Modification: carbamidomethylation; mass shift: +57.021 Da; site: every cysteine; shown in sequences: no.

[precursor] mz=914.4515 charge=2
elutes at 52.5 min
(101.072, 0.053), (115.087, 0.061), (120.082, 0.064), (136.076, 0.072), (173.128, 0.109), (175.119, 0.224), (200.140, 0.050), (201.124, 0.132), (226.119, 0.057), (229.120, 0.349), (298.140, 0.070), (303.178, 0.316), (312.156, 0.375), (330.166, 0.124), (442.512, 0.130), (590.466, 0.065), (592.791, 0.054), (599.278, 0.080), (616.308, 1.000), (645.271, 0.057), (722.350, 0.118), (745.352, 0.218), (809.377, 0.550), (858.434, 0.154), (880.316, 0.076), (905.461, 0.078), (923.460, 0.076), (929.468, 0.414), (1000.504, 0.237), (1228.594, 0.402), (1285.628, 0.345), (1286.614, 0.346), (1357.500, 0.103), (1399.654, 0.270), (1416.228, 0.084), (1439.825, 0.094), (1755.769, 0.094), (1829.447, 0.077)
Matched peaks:
- y1, 175.119
- y2, 303.178
- y5, 616.308
- y6, 745.352
- y7, 858.434
- y8, 929.468
- y9, 1000.504
- y11, 1228.594
- y12, 1285.628
- y13, 1399.654
- b2, 229.120
- b3, 330.166
- y5-NH3, 599.278
- b3-H2O, 312.156
- a2, 201.124
- parent-H2O^2, 905.461
- imm(Q), 101.072
Rank 1: IDTVNGPMAALEPSEQR
ID confidence: high, 99%
Could also be: none found
Mods: none; Elemental formula: C76H126N22O28S; Calculated monoisotopic mass: 1826.8833 Da; Mass error: +2.8 ppm; Bonds covered: 12 of 16; Measured neutral mass: 1826.888 Da

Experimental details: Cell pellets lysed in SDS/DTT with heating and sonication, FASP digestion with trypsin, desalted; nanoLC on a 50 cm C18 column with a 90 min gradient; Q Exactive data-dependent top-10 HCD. Sample conditions: organism: Treponema sp. T19; material: cell pellet. Digest: trypsin. The spectra were recorded on Q Exactive.